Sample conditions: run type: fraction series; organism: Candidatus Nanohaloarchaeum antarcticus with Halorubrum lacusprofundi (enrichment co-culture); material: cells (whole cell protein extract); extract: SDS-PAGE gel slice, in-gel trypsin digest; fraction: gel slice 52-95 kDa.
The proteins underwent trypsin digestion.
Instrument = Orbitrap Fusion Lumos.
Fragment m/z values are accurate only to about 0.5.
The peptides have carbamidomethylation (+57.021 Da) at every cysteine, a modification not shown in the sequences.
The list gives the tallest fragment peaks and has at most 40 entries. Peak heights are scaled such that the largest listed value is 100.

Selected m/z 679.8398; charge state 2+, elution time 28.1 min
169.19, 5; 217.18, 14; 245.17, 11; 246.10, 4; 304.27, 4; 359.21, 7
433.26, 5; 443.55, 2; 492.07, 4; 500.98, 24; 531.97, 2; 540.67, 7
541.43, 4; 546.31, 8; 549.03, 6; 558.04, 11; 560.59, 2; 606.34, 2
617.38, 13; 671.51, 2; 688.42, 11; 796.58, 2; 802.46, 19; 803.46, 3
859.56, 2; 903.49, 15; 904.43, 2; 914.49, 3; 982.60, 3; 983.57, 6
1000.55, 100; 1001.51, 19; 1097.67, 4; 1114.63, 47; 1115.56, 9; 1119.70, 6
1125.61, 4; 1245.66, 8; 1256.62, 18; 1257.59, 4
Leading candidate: IMNPTNAALEER
Confidence: near certain
Modifications: none; Calculated monoisotopic mass: 1357.6660 Da; Mass error: -0.7 ppm; Matched intensity: 83%; Bond coverage: 10 of 11; Precursor neutral mass: 1357.665 Da; Residues whose order the peaks leave open: E11-R12
Peaks accounted for:
a2 217.18
b2 245.17
y2 304.27
b3 359.21
y3 433.26
y9++ 500.98
y4 546.31
y10-H2O++ 549.03
y10++ 558.04
y5 617.38
y6 688.42
y7 802.46
y7 M+1 803.46
y8 903.49
y8 M+1 904.43
y9-H2O 982.60
y9-NH3 983.57
y9 1000.55
y9 M+1 1001.51
y10-NH3 1097.67
y10 1114.63
y10 M+1 1115.56
y11 1245.66